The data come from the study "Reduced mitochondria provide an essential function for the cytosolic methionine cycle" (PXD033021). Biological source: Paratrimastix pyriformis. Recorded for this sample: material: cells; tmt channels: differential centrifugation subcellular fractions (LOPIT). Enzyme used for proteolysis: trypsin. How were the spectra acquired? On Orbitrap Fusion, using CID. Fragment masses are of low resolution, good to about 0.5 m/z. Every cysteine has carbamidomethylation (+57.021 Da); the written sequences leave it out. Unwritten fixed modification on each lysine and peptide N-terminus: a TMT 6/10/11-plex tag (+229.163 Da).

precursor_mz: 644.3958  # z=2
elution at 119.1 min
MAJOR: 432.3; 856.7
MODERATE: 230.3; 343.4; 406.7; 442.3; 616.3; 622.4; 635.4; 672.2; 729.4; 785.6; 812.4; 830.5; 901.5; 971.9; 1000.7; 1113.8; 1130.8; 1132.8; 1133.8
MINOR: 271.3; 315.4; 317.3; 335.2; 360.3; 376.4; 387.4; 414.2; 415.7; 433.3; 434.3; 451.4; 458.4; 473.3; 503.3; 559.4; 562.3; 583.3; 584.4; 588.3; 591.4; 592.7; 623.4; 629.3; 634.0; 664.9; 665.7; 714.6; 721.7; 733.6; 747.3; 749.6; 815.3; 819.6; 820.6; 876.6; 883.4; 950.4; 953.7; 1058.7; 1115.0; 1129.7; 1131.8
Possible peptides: {"SDALLTAVLR": "99%"}
Mods: only the fixed ones; Formula: C54[13C]4H103N14[15N]O17; Monoisotopic mass: 1286.7761 Da; Precursor error: +0.7 ppm; Explained intensity: 53%; Source protein: E3 ubiquitin-protein ligase (PAPYR_3188, A0ABQ8UN07); Protein's organism: Paratrimastix pyriformis
Explained peaks: 387.4 [y3]; 458.4 [y4]; 559.4 [y5]; 785.6 [y7]; 856.7 [y8]; 317.3 [b1]; 432.3 [b2]; 503.3 [b3]; 616.3 [b4]; 729.4 [b5]; 830.5 [b6]; 901.5 [b7]; 1000.7 [b8]; 1113.8 [b9]; 953.7 [y9-H2O]; 414.2 [b2-H2O]; 812.4 [b6-H2O]; 883.4 [b7-H2O]; 588.3 [a4]; 635.4 [precursor-H2O(2+)]; 433.3 [b2 isotope]; 1115.0 [b9 isotope]